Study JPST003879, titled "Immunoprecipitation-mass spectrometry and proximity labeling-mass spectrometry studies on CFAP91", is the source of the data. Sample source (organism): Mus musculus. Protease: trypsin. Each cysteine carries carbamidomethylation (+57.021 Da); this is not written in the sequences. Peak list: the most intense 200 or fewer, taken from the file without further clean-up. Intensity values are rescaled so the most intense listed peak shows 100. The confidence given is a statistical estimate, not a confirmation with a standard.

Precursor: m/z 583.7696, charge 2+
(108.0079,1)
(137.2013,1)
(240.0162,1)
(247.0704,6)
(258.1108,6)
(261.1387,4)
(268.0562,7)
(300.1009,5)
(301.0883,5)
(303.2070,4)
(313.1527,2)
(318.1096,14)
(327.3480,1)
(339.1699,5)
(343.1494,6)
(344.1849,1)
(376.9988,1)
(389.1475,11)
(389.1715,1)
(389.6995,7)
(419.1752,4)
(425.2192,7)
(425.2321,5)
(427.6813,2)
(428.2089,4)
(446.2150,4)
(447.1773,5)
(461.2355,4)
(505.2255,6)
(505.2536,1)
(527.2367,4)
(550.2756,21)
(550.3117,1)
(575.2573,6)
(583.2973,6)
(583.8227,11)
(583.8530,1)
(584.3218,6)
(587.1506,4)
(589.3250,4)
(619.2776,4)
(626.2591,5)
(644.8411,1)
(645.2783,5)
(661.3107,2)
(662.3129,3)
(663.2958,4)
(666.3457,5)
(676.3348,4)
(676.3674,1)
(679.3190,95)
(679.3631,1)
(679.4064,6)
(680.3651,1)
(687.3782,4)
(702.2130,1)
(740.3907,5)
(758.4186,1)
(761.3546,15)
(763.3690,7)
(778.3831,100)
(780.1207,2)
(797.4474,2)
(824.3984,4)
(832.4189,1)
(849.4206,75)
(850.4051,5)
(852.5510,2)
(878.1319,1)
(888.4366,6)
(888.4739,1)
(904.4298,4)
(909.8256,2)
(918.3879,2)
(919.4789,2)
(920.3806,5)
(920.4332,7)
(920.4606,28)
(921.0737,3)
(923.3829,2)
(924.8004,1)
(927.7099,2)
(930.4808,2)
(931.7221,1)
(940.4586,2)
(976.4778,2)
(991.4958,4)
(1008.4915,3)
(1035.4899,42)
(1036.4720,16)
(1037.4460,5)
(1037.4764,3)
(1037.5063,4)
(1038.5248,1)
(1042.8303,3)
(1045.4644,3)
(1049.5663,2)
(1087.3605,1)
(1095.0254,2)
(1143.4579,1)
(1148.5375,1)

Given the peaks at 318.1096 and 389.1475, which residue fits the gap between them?
With a residue mass of 71.0371, alanine (A) matches the gap of 71.0379.

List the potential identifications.
MDAAVESCKR
Posterior probability: 99%
Also possible: none found

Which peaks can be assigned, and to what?
550.2756 y4, 679.3190 y5, 778.3831 y6, 389.6995 y6^2+, 849.4206 y7, 425.2192 y7^2+, 920.4606 y8, 1035.4899 y9, 247.0704 b2, 318.1096 b3, 389.1475 b4, 446.2150 y3-NH3, 661.3107 y5-H2O, 761.3546 y6-NH3, 300.1009 b3-H2O, 575.2573 precursor-NH3^2+

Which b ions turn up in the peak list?
b2, b3 and b4.

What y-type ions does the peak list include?
y4, y5, y6, y7, y8 and y9.

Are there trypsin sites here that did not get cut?
1: after K9.

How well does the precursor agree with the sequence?
m/z (calc) = 583.7683; error = +2.3 ppm.